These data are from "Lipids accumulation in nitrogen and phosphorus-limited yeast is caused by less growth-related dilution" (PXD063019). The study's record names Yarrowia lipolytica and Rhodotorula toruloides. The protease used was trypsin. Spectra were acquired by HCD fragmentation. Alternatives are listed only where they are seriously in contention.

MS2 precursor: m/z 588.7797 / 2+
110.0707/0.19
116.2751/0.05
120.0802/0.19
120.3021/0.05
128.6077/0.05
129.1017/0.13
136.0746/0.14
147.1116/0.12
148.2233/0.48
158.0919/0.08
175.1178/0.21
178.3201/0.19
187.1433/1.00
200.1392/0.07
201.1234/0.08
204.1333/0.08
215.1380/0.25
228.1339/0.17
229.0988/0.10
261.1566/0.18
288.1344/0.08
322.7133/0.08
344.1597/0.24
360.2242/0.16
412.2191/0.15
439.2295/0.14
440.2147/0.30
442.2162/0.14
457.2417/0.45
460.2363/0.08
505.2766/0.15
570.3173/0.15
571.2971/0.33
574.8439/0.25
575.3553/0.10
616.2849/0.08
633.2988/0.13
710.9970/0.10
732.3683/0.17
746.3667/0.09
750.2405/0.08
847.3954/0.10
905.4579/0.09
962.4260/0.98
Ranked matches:
1. TLDDVQWDGK (0.99)
Precursor mass error: -0.9 ppm | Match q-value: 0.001
Ions assigned: y1-H2O 129.10 | y1 147.11 | a2 187.14 | y2 204.13 | b2 215.14 | y5 633.30 | y6 732.37 | y7 847.40 | y8 962.43